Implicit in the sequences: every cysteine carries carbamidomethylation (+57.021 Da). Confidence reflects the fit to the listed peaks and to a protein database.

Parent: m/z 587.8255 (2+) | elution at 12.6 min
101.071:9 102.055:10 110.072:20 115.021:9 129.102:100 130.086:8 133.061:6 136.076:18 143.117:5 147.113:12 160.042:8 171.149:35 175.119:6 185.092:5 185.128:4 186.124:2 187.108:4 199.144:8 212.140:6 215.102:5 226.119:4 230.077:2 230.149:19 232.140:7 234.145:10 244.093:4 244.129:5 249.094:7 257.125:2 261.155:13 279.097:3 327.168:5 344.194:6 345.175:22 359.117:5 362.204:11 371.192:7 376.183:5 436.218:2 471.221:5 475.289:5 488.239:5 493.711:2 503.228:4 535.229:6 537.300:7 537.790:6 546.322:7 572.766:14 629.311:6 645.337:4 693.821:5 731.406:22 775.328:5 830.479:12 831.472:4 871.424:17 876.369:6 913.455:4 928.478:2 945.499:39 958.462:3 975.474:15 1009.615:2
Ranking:
* TKDVGQAIQSK (0.99)
Mods: none
Theoretical neutral mass: 1173.6354 Da
Cleavages seen: 9 of 10
Assignments: {"immonium Q": 101.07, "y1-18": 129.10, "y1-17": 130.09, "y1": 147.11, "b2-18": 212.14, "b2": 230.15, "y2": 234.15, "internal GQA": 257.13, "b3-18": 327.17, "y3-18": 344.19, "b3": 345.18, "y3": 362.20, "y4": 475.29, "y10^2": 537.30, "y5": 546.32, "y7": 731.41, "y8": 830.48, "y9-17": 928.48, "y9": 945.50}

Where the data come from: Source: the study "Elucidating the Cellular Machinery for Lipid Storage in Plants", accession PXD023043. organism=Nicotiana benthamiana. Leaf lysate GFP-Trap affinity capture, SDS elution, stacking-gel concentration, reduction/alkylation, in-gel trypsin digestion; nanoLC (EASY-nLC 1000, PepMap C18) MS/MS on Q Exactive. The sample: material: leaf GFP affinity capture eluate; extract: GFP-Trap pull-down, in-gel trypsin digest. The digest was prepared with trypsin. Mass spectrometer used: Q Exactive.